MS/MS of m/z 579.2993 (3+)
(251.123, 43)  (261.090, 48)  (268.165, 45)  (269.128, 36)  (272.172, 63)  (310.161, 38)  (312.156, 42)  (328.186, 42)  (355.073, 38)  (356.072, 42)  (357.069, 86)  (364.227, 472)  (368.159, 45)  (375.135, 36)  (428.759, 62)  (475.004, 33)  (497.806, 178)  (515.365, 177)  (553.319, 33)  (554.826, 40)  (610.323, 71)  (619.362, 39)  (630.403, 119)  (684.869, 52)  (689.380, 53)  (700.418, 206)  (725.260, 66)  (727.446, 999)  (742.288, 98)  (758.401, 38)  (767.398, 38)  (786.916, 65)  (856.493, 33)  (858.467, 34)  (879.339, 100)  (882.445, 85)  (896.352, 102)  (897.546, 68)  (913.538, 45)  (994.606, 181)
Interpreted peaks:
- y_4, 515.365
- y_6, 727.446
- y_6++, 364.227
- y_8, 897.546
- y_9, 994.606
- y_9++, 497.806
- y_10++, 554.826
- y_12++, 684.869
- y_13++, 758.401
- y_14++, 786.916
- b_3, 368.159
- b_6, 742.288
- b_8, 896.352
- b_6-NH3, 725.260
- b_8-NH3, 879.339
- int. ME, 261.090
- int. PGI, 268.165
- int. PDV, 312.156
- int. DVL, 328.186
- int. MEN, 375.135
Proposed sequence: YGFMENPGIPDVLKR - 99%
PTMs: none
Formula: C79H122N20O22S
Theoretical neutral mass: 1734.8763 Da
Precursor mass error: -0.1 ppm
Measured neutral mass: 1734.876 Da
Order not shown by the fragments: M4-E5, P10-D11, V12-R15

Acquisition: Sample origin: Myxococcus xanthus. Experimental condition: material: cells; treatment: biotin 100 µM and cephalexin 35 µg/ml; time: 4 h; medium: 1% CTT liquid medium; extract: streptavidin enrichment of biotinylated proteins, on-bead tryptic digest. Cleaved with trypsin. MS/MS on Orbitrap Exploris 480, fragmentation by HCD.